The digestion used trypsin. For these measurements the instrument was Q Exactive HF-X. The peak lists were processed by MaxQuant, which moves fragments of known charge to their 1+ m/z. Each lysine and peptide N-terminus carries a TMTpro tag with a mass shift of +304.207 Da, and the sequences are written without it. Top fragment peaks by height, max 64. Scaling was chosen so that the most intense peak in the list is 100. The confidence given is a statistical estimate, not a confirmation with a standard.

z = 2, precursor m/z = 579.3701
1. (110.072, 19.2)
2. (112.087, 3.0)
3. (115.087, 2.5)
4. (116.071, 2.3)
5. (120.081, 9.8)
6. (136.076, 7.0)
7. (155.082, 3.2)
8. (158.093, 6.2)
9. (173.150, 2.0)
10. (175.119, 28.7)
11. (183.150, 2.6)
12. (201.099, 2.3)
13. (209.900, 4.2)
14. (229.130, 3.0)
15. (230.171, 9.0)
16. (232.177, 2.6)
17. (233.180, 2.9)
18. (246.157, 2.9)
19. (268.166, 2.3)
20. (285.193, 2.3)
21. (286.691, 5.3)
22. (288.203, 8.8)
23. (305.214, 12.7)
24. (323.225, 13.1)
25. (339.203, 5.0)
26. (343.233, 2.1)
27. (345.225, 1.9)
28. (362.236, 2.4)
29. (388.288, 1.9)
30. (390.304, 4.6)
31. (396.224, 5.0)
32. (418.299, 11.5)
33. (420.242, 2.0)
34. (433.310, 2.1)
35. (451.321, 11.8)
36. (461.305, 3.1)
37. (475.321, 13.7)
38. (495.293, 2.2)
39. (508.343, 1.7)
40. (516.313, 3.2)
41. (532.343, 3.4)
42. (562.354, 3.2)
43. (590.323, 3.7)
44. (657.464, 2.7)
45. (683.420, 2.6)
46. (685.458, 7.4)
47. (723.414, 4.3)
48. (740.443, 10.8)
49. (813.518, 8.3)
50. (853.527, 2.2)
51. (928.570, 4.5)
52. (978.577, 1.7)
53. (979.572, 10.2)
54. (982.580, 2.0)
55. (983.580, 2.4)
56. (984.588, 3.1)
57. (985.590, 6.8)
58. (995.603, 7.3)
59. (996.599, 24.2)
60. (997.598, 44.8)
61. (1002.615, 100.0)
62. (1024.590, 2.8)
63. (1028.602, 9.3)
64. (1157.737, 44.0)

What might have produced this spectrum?
LGPLQVAR (0.99)

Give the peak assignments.
112.087	imm. R-17
158.093	y1-17
175.119	y1
229.130	y2-17
246.157	y2
305.214	intact tag
345.225	y3
390.304	a1
418.299	b1
475.321	b2
657.464	a4
683.420	y6
685.458	b4
723.414	y7-17
740.443	y7
813.518	b5
1157.737	prec

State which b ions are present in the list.
b1, b2, b4 and b5.

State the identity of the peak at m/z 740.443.
The ion y7 gives the peak at m/z 740.443; it corresponds to the last 7 residues (GPLQVAR), charge 1+.

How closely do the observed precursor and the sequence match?
Calc. m/z 579.3699, error +0.3 ppm.

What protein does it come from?
Electron transfer flavoprotein subunit beta (ETFB, P38117), residues 99 to 106.